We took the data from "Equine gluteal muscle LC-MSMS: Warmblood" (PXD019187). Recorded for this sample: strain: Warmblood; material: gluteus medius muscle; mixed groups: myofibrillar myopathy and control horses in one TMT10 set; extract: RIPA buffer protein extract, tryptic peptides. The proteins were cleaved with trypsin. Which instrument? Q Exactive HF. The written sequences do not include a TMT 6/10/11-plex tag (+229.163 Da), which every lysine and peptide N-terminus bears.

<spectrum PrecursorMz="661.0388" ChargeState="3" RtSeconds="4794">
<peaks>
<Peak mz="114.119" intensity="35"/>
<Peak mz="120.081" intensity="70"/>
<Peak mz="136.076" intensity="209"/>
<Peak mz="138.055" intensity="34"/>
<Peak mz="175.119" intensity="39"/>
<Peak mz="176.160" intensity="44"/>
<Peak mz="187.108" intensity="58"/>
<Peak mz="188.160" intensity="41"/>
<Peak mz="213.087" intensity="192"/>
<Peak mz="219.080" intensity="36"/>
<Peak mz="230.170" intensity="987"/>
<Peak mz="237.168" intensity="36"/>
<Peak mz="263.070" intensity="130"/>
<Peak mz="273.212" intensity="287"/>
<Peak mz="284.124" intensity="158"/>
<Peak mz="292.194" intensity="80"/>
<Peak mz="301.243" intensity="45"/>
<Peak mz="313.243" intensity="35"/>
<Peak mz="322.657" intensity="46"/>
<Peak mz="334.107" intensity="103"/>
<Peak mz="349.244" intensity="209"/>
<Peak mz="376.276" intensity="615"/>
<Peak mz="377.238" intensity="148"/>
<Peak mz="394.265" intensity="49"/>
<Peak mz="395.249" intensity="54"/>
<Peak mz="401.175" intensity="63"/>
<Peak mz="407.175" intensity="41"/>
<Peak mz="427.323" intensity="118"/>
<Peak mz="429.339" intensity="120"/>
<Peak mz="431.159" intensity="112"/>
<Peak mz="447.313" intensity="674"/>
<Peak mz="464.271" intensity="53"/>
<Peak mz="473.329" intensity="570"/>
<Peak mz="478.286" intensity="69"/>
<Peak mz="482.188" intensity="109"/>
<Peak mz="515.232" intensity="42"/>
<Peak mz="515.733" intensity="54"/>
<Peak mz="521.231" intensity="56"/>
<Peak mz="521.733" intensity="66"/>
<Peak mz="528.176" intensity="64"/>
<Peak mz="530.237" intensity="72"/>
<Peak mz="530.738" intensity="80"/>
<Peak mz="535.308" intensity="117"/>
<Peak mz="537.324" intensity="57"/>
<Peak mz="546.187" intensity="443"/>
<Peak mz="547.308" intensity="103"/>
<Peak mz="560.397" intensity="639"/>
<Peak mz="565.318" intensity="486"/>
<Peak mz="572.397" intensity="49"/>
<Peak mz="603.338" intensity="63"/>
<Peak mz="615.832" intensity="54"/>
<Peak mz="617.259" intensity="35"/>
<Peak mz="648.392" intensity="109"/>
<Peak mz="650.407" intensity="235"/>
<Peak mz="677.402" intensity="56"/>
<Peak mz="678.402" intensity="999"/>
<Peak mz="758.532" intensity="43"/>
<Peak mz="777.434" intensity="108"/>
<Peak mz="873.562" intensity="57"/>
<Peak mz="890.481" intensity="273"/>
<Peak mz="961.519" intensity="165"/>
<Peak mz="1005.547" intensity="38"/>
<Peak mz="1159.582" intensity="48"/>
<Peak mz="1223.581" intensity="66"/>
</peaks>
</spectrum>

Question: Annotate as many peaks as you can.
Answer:
120.081 imm F
213.087 internal PD
219.080 internal AM[Oxidation]
230.170 whole tag
263.070 internal M[Oxidation]D
284.124 internal PDA
334.107 internal DAM[Oxidation]
349.244 a1
376.276 y1
377.238 b1
431.159 internal PDAM[Oxidation]
447.313 y2
478.286 b2
537.324 a3
546.187 internal PDAM[Oxidation]D
547.308 b3-H2O
560.397 y3
565.318 b3
650.407 a4
678.402 b4
758.532 y5
873.562 y6
890.481 b6
961.519 b7
1159.582 b9-CH4SO
1223.581 b9

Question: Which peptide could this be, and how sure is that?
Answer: FTSIPDAM[Oxidation]DVVLAK
Reliability: 0.99
Lower-ranked matches: n/a

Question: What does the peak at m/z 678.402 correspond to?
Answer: At m/z 678.402: b4, corresponding to the first 4 residues (FTSI), charge 1+.

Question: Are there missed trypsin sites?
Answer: There are none.